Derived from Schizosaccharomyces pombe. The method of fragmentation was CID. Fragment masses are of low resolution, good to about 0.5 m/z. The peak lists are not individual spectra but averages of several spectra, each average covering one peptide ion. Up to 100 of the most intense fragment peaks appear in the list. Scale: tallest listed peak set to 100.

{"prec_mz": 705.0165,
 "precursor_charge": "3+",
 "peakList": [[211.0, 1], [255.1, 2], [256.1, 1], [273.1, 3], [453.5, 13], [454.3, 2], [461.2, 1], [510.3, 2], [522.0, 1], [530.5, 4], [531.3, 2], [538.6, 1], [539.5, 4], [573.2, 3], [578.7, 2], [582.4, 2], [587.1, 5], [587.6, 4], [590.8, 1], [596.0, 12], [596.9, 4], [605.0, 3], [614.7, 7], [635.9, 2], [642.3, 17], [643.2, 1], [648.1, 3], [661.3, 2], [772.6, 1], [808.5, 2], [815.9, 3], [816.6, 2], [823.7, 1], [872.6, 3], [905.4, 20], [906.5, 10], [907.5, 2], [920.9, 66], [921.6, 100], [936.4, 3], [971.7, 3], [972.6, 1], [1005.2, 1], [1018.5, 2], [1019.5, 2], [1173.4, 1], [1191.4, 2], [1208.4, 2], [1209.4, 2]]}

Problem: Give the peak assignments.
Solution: 255.1 is b3-H2O, 273.1 is b3, 453.5 is y8^2, 596.0 is b11-H2O^2, 605.0 is b11^2, 642.3 is y17-H2O^3 or y17-NH3^3, 648.1 is y17^3, 815.9 is y14^2, 872.6 is y15^2, 905.4 is y8, 906.5 is y8 M+1, 920.9 is y16^2, 971.7 is y17^2, 1208.4 is b11, 1209.4 is b11 M+1

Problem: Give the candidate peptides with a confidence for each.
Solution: NGTPISSWHDIPLYANAEK
How sure: 0.99
Also possible: none close

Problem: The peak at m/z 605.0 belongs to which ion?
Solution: The peak at m/z 605.0 is the ion b11^2, which here means the first 11 residues (NGTPISSWHDI), charge 2+.

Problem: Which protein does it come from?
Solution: Inorganic pyrophosphatase (ppa1, P19117), residues 24 to 42.

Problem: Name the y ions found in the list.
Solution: y8, y14, y15, y16 and y17.

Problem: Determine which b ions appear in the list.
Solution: b3 and b11.